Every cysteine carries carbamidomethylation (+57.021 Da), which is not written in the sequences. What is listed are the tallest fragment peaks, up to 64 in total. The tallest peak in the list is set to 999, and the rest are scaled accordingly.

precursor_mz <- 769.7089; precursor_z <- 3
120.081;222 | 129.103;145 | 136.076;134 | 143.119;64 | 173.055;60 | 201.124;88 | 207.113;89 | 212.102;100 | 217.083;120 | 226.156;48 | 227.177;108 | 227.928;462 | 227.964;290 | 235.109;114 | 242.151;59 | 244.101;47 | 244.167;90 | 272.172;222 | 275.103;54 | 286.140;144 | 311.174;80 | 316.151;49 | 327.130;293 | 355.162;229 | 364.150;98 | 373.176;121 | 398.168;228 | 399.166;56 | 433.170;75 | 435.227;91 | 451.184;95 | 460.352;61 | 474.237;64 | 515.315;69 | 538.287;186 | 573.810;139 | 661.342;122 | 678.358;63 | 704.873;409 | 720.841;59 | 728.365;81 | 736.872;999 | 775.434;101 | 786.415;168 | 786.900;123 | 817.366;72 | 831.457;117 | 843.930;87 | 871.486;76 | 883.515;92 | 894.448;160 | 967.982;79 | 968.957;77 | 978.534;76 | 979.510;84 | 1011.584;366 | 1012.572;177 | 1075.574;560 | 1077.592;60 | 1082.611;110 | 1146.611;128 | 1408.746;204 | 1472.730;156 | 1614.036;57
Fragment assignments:
272.172 → y(2)
661.342 → y(5)
831.457 → y(7)
978.534 → y(8)
1075.574 → y(9)
538.287 → y(9)^2+
1146.611 → y(10)
573.810 → y(10)^2+
1472.730 → y(13)
736.872 → y(13)^2+
786.415 → y(14)^2+
843.930 → y(15)^2+
894.448 → y(16)^2+
967.982 → y(17)^2+
173.055 → b(2)
286.140 → b(3)
373.176 → b(4)
1082.611 → y(10)-CH4SO
1408.746 → y(13)-CH4SO
704.873 → y(13)-CH4SO^2+
728.365 → y(13)-NH3^2+
355.162 → b(4)-H2O
817.366 → b(8)-H2O
201.124 → internal-LS
207.113 → internal-SF-CO
212.102 → internal-PN
217.083 → internal-TD
235.109 → internal-SF
311.174 → internal-VPN
316.151 → internal-DLS
327.130 → internal-PND
364.150 → internal-FTD
398.168 → internal-PNDA
451.184 → internal-SFTD
120.081 → Imm-F
Suggested sequence: GDLSFTDVPNDAPFGIM[+15.9949]KNPR 99%
Chemical formula: C101H155N27O33S
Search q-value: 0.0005
Neutral mass: 2306.105 Da
Peptide ends: one end was not made by the enzyme

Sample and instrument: The study's record names Mus musculus and Heterocephalus glaber. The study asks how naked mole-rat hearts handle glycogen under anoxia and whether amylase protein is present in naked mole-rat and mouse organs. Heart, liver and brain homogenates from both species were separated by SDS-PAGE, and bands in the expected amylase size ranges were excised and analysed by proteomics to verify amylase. Tissue homogenized in RIPA, SDS-PAGE, gel bands (22-65 kDa) excised, reduced, alkylated, trypsin digested, StageTip cleanup; nanoLC C18 on Orbitrap Exploris 480 with FAIMS (-40/-60 V), DDA top 12. Conditions of this sample: extract: in-gel tryptic digest. Proteolytic enzyme: trypsin. Instrument used: Orbitrap Exploris 480. Fragmentation used: HCD.